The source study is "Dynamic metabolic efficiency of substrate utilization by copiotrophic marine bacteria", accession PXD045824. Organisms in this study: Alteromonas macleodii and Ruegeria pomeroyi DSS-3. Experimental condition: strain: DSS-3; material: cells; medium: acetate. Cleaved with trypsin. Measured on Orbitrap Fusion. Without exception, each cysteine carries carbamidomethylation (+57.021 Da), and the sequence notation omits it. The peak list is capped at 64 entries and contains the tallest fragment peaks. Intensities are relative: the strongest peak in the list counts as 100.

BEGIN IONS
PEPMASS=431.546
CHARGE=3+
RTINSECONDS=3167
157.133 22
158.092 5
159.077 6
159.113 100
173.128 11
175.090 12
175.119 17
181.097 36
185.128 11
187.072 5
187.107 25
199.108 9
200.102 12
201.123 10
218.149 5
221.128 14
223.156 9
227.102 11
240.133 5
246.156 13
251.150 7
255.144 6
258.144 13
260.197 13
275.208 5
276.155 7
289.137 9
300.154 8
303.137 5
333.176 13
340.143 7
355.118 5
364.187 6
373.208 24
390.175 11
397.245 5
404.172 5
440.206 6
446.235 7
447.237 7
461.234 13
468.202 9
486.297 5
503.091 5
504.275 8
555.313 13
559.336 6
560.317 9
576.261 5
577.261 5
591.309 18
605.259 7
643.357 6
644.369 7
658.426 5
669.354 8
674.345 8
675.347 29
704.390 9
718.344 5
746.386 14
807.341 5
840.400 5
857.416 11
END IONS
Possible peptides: {"AMHICGHLPEK": 0.90}
Modifications: only the fixed ones
Calculated mass: 1291.6165 Da
Share of listed intensity explained: 15%
Backbone bonds with an ion: 6 of 10
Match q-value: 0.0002
Protein match: Leucine--tRNA ligase (leuS, Q5LMY0)
Position in protein: 555-565
Species: Ruegeria pomeroyi
Peak assignments: [(175.090, "a2"), (187.107, "y3^2"), (258.144, "y2-H2O"), (276.155, "y2"), (340.143, "b3"), (364.187, "y9^3"), (373.208, "y3"), (404.172, "b7^2"), (807.341, "b7"), (840.400, "y7")]